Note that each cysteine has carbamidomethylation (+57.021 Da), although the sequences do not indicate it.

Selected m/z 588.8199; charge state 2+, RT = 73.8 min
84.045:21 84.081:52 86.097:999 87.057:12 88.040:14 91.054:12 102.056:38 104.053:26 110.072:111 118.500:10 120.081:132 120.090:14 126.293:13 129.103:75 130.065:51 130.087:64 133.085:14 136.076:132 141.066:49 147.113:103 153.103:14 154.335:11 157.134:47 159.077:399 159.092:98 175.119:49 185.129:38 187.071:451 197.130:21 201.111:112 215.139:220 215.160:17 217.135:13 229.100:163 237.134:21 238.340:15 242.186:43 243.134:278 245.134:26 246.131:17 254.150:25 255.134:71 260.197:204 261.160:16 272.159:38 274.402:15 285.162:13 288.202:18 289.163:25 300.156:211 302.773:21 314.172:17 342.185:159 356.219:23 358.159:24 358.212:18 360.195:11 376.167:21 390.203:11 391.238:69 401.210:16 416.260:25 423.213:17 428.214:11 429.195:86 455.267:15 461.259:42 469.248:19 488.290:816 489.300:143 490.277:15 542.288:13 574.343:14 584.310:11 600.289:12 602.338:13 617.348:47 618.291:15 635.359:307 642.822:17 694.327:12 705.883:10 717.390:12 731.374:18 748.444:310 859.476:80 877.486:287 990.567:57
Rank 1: DALELFPMLK, very strong
Formula: C55H89N11O15S | Theoretical neutral mass: 1175.6260 Da | Share of listed intensity explained: 80% | Backbone bonds with an ion: 8 of 9 | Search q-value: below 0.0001 | From protein: Glycerol-3-phosphate dehydrogenase (Gpo1, Q7K569) | Taxon: Drosophila melanogaster | Residues whose order the peaks leave open: D1-A2
Ion assignments:
84.045,E-H2O immonium
84.081,K-NH3 immonium
86.097,L/I immonium
88.040,a1
102.056,E immonium
104.053,M immonium
120.081,F immonium
129.103,y1-H2O
130.087,y1-NH3
147.113,y1
157.134,int AL-CO
159.077,a2
185.129,int AL
187.071,b2
215.139,int LE-CO
217.135,int ML-CO
229.100,int PM
242.186,y2-H2O
243.134,int LE
245.134,int ML
260.197,y2
261.160,int LF
272.159,a3
300.156,b3
314.172,int ALE
342.185,int PML
356.219,int LEL
358.212,int LFP
376.167,int FPM
390.203,int ELF
391.238,y3
429.195,b4
488.290,y4
542.288,b5
635.359,y5
748.444,y6
859.476,y7-H2O
877.486,y7
990.567,y8

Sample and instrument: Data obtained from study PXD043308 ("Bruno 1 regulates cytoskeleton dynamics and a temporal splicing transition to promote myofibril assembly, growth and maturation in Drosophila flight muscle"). The sample is from Drosophila melanogaster. Sample conditions: material: flight muscle. Digest: trypsin. Instrument: Q Exactive HF; fragmentation: HCD.